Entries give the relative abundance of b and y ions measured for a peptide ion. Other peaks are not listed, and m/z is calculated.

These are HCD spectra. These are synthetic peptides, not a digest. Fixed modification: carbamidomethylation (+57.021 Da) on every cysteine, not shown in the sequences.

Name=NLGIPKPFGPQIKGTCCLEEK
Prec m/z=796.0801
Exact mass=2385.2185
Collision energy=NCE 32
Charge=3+
147.1128/14 = y1
228.1343/89 = b2
276.1554/10 = y2
285.1557/74 = b3
398.2398/6 = b4
405.1980/5 = y3
562.7574/6 = y9++
678.3127/7 = y5
731.8550/5 = y12++
760.3658/20 = y13++
833.9000/10 = y14++
838.3433/7 = y6
882.4264/100 = y15++
946.4739/7 = y16++
995.0002/77 = y17++
996.4125/32 = y8
1080.0530/15 = y19++
1124.5074/18 = y9
1462.7029/7 = y12
1519.7244/9 = y13
1763.8455/7 = y15

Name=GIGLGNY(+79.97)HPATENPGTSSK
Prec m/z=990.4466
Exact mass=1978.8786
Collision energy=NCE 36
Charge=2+
147.1128/10 = y1
171.1128/11 = b2
228.1343/21 = b3
234.1448/19 = y2
321.1768/27 = y3
341.2183/1 = b4
422.2245/13 = y4
479.2460/11 = y5
576.2988/100 = y6
613.2940/1 = y12++
690.3417/17 = y7
734.8088/4 = y13++
751.3272/3 = b14++
755.3124/5 = b7
779.8380/1 = b15++
791.8303/3 = y14++
819.3843/6 = y8
820.3411/11 = y15++
876.8831/3 = y16++
892.3713/40 = b8
905.3938/9 = y17++
920.4319/13 = y9
989.4241/3 = b9
991.4691/9 = y10
1060.4612/5 = b10
1088.5219/68 = y11
1161.5089/1 = b11
1225.5808/9 = y12
1290.5514/6 = b12
1404.5944/18 = b13

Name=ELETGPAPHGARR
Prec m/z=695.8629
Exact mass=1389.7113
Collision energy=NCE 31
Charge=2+
175.1190/49 = y1
243.1339/10 = b2
431.2437/21 = y8++
459.7545/24 = y9++
510.2783/79 = y10++
574.7996/20 = y11++
631.3416/100 = y12++
693.3903/12 = y6
1216.6069/34 = b12

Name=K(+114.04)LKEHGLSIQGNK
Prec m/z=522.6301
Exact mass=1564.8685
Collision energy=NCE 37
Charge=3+
147.1128/100 = y1
261.1557/53 = y2
318.1772/59 = y3
356.2292/21 = b2
375.7165/23 = b5++
404.2272/66 = b6++
446.2358/39 = y4
460.7693/33 = b7++
477.2618/10 = y9++
484.3242/11 = b3
504.2853/68 = b8++
559.3198/25 = y5
560.8273/18 = b9++
613.3668/14 = b4
646.3519/91 = y6
750.4257/21 = b5
759.4359/19 = y7
807.4471/20 = b6
816.4574/59 = y8
953.5163/15 = y9
1007.5632/26 = b8
1120.6473/15 = b9

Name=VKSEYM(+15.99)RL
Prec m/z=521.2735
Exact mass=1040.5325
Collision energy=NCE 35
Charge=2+
228.1707/15 = b2
288.2030/3 = y2
315.2027/3 = b3
435.2384/3 = y3
455.7262/1 = b7++
471.7393/34 = y7++
598.3018/12 = y4
727.3444/14 = y5
814.3763/100 = y6
942.4713/5 = y7

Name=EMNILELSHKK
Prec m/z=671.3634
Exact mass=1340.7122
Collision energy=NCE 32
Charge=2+
147.1128/13 = y1
261.0904/18 = b2
275.2078/13 = y2
375.1333/47 = b3
412.2667/15 = y3
427.7584/4 = y7++
484.3004/4 = y8++
488.2173/12 = b4
499.2987/24 = y4
541.3218/15 = y9++
601.3014/2 = b5
606.8421/7 = y10++
612.3828/22 = y5
730.3440/2 = b6
741.4254/50 = y6
854.5094/100 = y7
967.5935/23 = y8
1081.6365/27 = y9
1195.6140/2 = b10

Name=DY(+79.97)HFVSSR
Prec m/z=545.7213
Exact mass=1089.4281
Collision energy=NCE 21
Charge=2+
175.1190/14 = y1
262.1510/11 = y2
349.1830/64 = y3
359.0639/10 = b2
366.6930/100 = y6++
448.2514/43 = y4
488.2079/67 = y7++
496.1228/43 = b3
595.3198/54 = y5
643.1912/34 = b4
732.3787/20 = y6
742.2596/50 = b5
829.2916/4 = b6